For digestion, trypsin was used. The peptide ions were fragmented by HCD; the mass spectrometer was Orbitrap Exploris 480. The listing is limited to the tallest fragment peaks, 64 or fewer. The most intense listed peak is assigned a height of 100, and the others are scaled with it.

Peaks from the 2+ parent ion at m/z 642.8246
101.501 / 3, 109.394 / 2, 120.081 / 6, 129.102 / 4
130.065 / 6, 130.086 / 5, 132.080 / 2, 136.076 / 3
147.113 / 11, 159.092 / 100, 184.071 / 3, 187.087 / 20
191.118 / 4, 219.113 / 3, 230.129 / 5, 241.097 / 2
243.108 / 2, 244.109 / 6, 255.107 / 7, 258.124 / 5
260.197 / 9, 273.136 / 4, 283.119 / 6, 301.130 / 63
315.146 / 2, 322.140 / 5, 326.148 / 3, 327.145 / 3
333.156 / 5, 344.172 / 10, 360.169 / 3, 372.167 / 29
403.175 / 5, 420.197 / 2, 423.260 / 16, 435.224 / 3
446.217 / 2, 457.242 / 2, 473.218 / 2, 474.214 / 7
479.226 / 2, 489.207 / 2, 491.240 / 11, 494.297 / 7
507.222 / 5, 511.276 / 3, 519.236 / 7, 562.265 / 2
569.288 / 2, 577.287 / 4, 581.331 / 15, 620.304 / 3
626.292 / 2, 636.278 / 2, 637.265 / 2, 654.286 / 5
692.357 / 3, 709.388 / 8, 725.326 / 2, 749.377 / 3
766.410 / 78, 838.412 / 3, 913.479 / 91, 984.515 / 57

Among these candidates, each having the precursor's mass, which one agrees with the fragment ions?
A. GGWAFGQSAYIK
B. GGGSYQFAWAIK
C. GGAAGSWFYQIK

A = GGWAFGQSAYIK. Matched b and y ions: 13 for A, 2 for B and 2 for C.

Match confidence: 99%
Fragment ions: 120.08: immonium F, 129.10: y(1)-H2O, 130.09: y(1)-NH3, 136.08: immonium Y, 147.11: y(1), 159.09: immonium W, 191.12: internal AF-CO, 219.11: internal AF, 230.13: internal WA-CO, 244.11: internal GW, 258.12: internal WA, 260.20: y(2), 273.14: a(3), 283.12: b(3)-H2O, 301.13: b(3), 315.15: internal GWA, 322.14: internal SAY, 333.16: internal FGQ, 344.17: a(4), 372.17: b(4), 423.26: y(3), 435.22: internal SAYI, 457.24: y(8)²⁺, 491.24: a(5), 494.30: y(4), 519.24: b(5), 577.29: y(10)-NH3²⁺, 581.33: y(5), 692.36: y(6)-NH3, 709.39: y(6), 749.38: y(7)-NH3, 766.41: y(7), 913.48: y(8), 984.52: y(9)